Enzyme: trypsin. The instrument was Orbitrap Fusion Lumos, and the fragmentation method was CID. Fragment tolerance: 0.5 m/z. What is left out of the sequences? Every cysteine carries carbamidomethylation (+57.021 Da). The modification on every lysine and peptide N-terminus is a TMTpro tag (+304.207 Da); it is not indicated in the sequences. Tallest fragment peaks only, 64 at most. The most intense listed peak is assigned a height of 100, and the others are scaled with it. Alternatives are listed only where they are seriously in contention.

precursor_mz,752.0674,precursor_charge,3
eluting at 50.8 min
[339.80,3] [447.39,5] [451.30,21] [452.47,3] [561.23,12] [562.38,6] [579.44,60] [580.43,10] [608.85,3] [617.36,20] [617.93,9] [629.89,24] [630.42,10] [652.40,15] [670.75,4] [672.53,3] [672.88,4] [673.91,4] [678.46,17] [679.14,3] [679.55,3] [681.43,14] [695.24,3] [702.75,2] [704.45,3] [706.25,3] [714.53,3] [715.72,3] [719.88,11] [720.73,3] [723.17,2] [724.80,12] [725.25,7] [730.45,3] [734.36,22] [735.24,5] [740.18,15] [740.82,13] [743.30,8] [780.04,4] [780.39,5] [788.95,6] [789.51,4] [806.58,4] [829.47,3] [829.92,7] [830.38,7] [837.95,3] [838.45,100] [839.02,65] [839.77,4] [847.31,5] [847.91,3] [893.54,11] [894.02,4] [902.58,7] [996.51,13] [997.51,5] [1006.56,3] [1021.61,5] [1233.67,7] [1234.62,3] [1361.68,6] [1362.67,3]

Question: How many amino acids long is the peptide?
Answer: 14 amino acid residues.

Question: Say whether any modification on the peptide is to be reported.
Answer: No modifications to list.

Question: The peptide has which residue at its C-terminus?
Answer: K = lysine.

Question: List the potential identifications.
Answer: QSEENNNLQSQVQK, probability 0.99

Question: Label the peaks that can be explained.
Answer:
339.80  y3 2+
451.30  y1
452.47  y1 isotope
561.23  b7 2+
579.44  y2
580.43  y2 isotope
617.36  b8 2+
678.46  y3
681.43  b9 2+
724.80  b10 2+
788.95  b11 2+
806.58  y4
829.47  b12-H2O 2+
838.45  b12 2+
893.54  y5
1006.56  b6
1021.61  y6
1233.67  b8
1234.62  b8 isotope
1361.68  b9